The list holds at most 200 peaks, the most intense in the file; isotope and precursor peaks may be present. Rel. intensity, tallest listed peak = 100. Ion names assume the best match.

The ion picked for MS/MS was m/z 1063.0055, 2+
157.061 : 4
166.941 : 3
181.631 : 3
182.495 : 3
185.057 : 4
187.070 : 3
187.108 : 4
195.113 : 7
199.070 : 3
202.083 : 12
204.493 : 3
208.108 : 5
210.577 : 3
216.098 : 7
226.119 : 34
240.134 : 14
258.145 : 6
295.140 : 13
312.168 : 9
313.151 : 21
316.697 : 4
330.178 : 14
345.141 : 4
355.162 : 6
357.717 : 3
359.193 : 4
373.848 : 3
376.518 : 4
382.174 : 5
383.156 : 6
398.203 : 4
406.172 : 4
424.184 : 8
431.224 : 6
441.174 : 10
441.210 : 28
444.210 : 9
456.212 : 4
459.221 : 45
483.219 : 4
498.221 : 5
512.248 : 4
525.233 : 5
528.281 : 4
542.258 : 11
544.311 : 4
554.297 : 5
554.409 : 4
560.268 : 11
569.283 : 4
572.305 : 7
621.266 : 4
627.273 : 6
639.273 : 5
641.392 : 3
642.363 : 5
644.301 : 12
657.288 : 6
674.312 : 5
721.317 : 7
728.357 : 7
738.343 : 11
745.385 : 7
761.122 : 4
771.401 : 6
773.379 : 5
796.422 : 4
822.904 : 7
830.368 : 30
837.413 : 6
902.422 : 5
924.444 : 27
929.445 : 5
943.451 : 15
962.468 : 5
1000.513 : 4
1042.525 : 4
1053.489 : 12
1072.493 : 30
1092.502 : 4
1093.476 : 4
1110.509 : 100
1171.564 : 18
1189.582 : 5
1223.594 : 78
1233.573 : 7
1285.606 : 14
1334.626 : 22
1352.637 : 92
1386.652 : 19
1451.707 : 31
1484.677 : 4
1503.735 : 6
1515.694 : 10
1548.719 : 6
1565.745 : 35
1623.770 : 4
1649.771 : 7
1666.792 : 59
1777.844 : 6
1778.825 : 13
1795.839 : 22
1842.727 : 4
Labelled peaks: 738.343 y6, 837.413 y7 +V, 924.444 y8 +S, 1053.489 y9 +E, 1110.509 y10 +G, 1223.594 y11 +I, 1352.637 y12 +E, 1451.707 y13 +V, 1565.745 y14 +N, 1666.792 y15 +T, 1795.839 y16 +E, 962.468 y17 2+ +K, 202.083 b2 +SN, 330.178 b3 +K, 459.221 b4 +E, 560.268 b5 +T, 674.312 b6 +N, 773.379 b7 +V, 902.422 b8 +E, 721.317 y6-NH3, 1092.502 y10-H2O, 1093.476 y10-NH3, 1334.626 y12-H2O, 1548.719 y14-NH3, 1649.771 y15-NH3, 1778.825 y16-NH3, 185.057 b2-NH3, 312.168 b3-H2O, 313.151 b3-NH3, 441.210 b4-H2O, 542.258 b5-H2O, 657.288 b6-NH3, 431.224 a4, 745.385 a7, 187.070 int GE, 187.108 int SV, 216.098 int TN, 240.134 int KE-H2O, 258.145 int KE, 345.141 int ETN, 359.193 int KET, 444.210 int ETNV
Putative peptide: SNKETNVEIGESVRGEDVY
Confidence: 0.99
Other candidates: none found
Calculated mass: 2123.9971 Da
Precursor error: -0.3 ppm
Intensity explained: 64%

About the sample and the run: The sample material stems from Caenorhabditis elegans. Sample details: strain: syp-4::ha(ie29); gfp::cosa-1(meIs8); genotype: HA-tagged SYP-4, GFP-tagged COSA-1; material: meiotic nuclei from germline; time: young adult (48 hours after L1); medium: peptone-enriched nematode growth medium with E. coli OP50; treatment: bait: anti-HA antibody (SYP-4::HA); extract: anti-HA immunoprecipitation, in-gel digestion. Digest: chymotrypsin.